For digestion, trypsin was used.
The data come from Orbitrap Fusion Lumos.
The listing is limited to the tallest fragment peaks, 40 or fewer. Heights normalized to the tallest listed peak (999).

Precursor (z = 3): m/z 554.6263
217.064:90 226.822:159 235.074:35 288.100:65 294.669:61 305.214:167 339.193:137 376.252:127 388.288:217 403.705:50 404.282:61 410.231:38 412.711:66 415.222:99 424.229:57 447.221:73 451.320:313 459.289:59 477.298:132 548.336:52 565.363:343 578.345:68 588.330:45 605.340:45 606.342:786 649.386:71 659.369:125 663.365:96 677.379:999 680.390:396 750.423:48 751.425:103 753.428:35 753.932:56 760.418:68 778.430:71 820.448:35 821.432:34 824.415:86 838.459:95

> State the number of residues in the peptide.
The peptide has 10 residues.

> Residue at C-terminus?
It is lysine (K).

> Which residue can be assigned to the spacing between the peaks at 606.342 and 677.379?
Measured gap 71.037 versus residue mass 71.037: a match to alanine (A).

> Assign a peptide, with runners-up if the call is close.
[TMTpro]-ATEAM[Oxidation]SADNK[TMTpro]
ID confidence: very strong

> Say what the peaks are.
mz,ion
451.320,y1
565.363,y2
680.390,y3
751.425,y4
838.459,y5
376.252,b1
477.298,b2
606.342,b3
677.379,b4
824.415,b5
548.336,y2-17
663.365,y3-17
820.448,y5-18
821.432,y5-17
459.289,b2-18
588.330,b3-18
659.369,b4-18
760.418,b5-64
578.345,a3
649.386,a4
217.064,internal M[Oxidation]S-18
235.074,internal M[Oxidation]S
305.214,tag ion

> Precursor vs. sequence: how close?
Theoretical m/z 554.6269; mass error -1.0 ppm.

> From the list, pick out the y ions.
y1, y2, y3, y4 and y5.